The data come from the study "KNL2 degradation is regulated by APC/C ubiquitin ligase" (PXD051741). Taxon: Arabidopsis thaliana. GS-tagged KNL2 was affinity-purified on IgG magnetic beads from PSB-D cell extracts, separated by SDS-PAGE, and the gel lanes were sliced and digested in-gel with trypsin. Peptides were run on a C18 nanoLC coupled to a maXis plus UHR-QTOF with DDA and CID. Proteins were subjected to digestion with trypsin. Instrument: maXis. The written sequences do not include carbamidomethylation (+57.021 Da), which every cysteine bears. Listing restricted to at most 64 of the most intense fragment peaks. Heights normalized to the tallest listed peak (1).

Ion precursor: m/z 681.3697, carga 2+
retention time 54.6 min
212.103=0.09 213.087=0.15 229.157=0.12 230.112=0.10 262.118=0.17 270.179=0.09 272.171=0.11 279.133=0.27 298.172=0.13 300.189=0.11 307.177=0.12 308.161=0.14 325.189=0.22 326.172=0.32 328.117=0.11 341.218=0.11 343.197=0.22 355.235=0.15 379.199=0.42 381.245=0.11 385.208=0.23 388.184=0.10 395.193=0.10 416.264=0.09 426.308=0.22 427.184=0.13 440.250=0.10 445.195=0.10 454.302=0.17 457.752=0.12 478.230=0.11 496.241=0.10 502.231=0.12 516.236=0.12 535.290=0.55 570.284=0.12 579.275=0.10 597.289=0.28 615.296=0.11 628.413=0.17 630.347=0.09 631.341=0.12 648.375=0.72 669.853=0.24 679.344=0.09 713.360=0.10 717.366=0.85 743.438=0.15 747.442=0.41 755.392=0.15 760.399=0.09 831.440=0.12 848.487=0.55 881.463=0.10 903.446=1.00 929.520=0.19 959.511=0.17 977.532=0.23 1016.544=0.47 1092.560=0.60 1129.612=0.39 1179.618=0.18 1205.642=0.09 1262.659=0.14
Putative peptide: VGLDETVLGVTMK [near certain]
Modified residues: none | Theoretical neutral mass: 1360.7272 Da | Precursor error: -1.7 ppm | Intensity explained: 35% | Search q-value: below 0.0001 | Observed mass: 1360.725 Da | Residues the ladder does not order: G9-V10, T11-K13
Annotated peaks:
b3 270.179
y3 379.199
b4 385.208
int(DETV) 445.195
b5-H2O 496.241
y5 535.290
b6-H2O 597.289
b6 615.296
y6-NH3 631.341
y6 648.375
y7 747.442
y8 848.487
y9 977.532
y10 1092.560
y11 1205.642
y12 1262.659
Further peaks fit a co-eluting peptide: QTLLWSATWPR/2 at m/z 679.86, with b2 230.112, y2 272.171, b3 343.197, y6 717.366, y7 903.446, y9 1129.612